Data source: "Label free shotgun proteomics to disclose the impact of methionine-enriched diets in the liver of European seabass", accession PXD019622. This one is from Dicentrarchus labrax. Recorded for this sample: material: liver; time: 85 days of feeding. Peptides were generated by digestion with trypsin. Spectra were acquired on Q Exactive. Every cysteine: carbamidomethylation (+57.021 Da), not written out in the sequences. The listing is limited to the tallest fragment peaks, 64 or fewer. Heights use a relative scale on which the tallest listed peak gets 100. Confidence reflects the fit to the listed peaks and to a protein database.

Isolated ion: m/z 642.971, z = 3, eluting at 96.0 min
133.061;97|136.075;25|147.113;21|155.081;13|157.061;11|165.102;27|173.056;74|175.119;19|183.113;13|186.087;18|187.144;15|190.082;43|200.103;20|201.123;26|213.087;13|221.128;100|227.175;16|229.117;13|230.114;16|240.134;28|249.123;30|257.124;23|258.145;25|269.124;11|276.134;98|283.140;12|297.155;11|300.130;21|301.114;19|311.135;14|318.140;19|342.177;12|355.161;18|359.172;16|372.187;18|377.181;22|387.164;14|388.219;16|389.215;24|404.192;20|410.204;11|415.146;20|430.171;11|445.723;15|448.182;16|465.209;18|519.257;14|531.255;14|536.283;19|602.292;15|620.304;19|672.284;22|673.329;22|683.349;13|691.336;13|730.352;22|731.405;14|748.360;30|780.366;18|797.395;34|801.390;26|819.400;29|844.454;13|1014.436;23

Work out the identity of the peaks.
y1 +N	133.061
y2 +G	190.082
y3 +Q	318.140
y4 +F	465.209
b2 +TF	249.123
b3 +Q	377.181
b6 +TAA	620.304
b7 +A	691.336
b8 +G	748.360
b9 +A	819.400
y2-NH3	173.056
y3-H2O	300.130
y3-NH3	301.114
y4-NH3	448.182
b3-H2O	359.172
b5-H2O	531.255
b6-H2O	602.292
b7-H2O	673.329
b8-H2O	730.352
b9-H2O	801.390
a2	221.128
internal QG	186.087
internal AQ	200.103
internal QT	230.114
internal AQG	257.124
internal FQ	276.134
internal QTAA	372.187
internal QGAF	404.192

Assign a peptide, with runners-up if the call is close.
{"TFQTAAAGAASSAAQGAFQGN": "99%"}
Likely interfering peptide: KEPSDDLNDLNFFNQK/3 at m/z 641.97, with y1 147.113, b2 258.145, y3 389.215, y4 536.283, b6 672.284, y5 683.349, y6 797.395, b9 1014.436